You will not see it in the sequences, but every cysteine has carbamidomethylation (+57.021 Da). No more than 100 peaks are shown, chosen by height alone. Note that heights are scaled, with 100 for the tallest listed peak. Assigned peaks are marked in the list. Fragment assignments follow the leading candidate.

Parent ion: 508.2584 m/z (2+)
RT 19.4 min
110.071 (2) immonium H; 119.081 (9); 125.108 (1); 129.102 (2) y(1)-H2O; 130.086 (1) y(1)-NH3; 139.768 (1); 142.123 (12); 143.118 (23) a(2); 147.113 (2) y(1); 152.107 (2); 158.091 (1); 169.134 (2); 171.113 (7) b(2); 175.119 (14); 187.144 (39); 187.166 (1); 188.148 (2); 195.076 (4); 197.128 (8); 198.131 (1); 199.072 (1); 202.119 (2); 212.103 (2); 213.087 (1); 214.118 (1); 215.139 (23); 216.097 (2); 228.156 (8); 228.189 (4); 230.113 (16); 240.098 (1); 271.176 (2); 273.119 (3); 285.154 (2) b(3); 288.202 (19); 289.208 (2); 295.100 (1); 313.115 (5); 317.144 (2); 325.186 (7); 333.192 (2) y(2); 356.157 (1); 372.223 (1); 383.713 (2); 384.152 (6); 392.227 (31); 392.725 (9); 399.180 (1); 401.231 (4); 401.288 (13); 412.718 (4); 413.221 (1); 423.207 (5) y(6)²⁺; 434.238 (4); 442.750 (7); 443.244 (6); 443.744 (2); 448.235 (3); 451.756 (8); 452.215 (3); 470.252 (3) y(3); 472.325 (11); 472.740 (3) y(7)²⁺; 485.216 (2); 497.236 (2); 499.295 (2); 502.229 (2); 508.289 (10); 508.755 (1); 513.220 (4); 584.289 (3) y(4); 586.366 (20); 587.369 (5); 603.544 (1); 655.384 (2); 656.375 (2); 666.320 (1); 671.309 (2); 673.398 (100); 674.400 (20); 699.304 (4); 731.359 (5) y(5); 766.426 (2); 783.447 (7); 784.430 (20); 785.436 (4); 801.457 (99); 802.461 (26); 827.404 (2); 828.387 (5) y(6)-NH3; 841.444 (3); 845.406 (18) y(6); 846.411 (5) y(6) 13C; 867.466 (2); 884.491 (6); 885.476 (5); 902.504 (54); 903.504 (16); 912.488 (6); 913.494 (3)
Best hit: AVNFNHWK
Probability: 90%
Could also be: none found
Elemental formula: C48H66N14O11 | Calculated monoisotopic mass: 1014.5035 Da | Intensity explained: 10% | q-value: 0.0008 | Protein: LY6/PLAUR domain containing 4 (LYPD4, A0A9L0TMG4) | Observed mass: 1014.502 Da | Residues whose order the peaks leave open: none
Probable second peptide in the scan: ITQSNAILR [z=2] - y(1) 175.119, b(2) 215.139, y(2) 288.202, y(3) 401.288, y(4) 472.325, y(5) 586.366, y(6) 673.398, y(7) 801.457, y(8) 902.504

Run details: Sample: Equus caballus. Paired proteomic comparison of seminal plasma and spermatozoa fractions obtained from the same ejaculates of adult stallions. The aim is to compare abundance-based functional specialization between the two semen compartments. Experimental condition: material: seminal plasma. Proteolysis was carried out with trypsin. Mass spectrometer: Q Exactive HF. Fragmentation method: HCD.